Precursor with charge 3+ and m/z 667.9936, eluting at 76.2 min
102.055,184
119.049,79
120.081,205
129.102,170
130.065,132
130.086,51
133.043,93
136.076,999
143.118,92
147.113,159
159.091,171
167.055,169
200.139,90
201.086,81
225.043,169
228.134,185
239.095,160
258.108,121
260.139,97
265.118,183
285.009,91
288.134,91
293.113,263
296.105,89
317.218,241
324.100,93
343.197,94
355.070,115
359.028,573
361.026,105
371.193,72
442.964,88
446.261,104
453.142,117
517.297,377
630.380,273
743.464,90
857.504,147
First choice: YETWC(cam)YELNLIAEGLK 99%
Modified residues: carbamidomethylation on C5; Monoisotopic mass: 2000.9554 Da; Precursor error: +1.8 ppm; Cleavages seen: 8 of 15; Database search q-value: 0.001; Species: Mus musculus; Neutral mass: 2000.959 Da; Residues whose order the peaks leave open: Y1-E2, T3-L8, G14-L15
Identified fragments: 102.06 [Imm-E], 129.10 [y1-18], 130.09 [y1-17], 133.04 [Imm-C(cam)], 136.08 [Imm-Y], 147.11 [y1], 159.09 [Imm-W], 200.14 [LN-28 internal], 201.09 [AE internal], 228.13 [LN internal], 258.11 [AEG internal], 260.14 [TW-28 internal], 265.12 [a2], 288.13 [TW internal], 293.11 [b2], 296.11 [C(cam)Y-28 internal], 317.22 [y3], 324.10 [C(cam)Y internal], 371.19 [IAEG internal], 446.26 [y4], 453.14 [C(cam)YE internal], 517.30 [y5], 630.38 [y6], 743.46 [y7], 857.50 [y8]

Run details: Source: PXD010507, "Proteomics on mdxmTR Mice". Biological source: Mus musculus. Label-free proteomics of skeletal muscle from mdxmTR mice, a Duchenne muscular dystrophy model lacking dystrophin and the telomerase RNA component. The sample: strain: mdxmTR; material: skeletal muscle. Protein cleavage by trypsin. Mass spectrometer used: Q Exactive.